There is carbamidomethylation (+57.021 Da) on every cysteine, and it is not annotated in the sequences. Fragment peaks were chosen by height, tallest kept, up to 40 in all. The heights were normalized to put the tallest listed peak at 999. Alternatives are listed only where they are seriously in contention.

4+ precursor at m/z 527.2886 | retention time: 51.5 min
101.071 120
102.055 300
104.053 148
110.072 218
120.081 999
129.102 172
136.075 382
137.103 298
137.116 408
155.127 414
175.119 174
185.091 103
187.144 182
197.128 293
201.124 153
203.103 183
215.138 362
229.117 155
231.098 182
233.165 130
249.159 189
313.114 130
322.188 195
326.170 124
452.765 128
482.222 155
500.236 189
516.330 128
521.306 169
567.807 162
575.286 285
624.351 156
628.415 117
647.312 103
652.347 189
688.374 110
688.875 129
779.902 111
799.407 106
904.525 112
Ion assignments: y1+ 155.127 | y4+ 516.330 | y7+ 904.525 | y7++ 452.765 | y9++ 567.807 | y10++ 624.351 | y11++ 688.875 | b2+ 215.138 | y1-H2O+ 137.116 | b2-H2O+ 197.128 | b3-H2O+ 326.170 | b5-H2O+ 500.236 | a2+ 187.144 | int(SL) 201.124 | int(TE-CO) 203.103 | int(VE) 229.117 | int(TE) 231.098 | immonium E 102.055 | immonium H 110.072 | immonium F 120.081
Likeliest peptide: ITESSLVEITEHK[+8.0142]DFTLK[+8.0142]
Match probability: 0.90
Lower-ranked matches: n/a
Molecular formula: C81[13C]12H152N18[15N]4O32; Calculated monoisotopic mass: 2105.1227 Da; Error: +1.2 ppm; Matched intensity: 60%; Source protein: Protein SCAF11 (SCAF11, Q99590); Position in protein: 584-601; Measured neutral mass: 2105.125 Da; Stretches of unproven order: I1-T2, E3-V7, T10-E11, H12-D14, F15-L17

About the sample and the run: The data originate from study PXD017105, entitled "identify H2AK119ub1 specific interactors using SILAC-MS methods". Sample origin: Homo sapiens. The enzyme used for digestion was trypsin. The peptide ions were fragmented by HCD; the mass spectrometer was Q Exactive.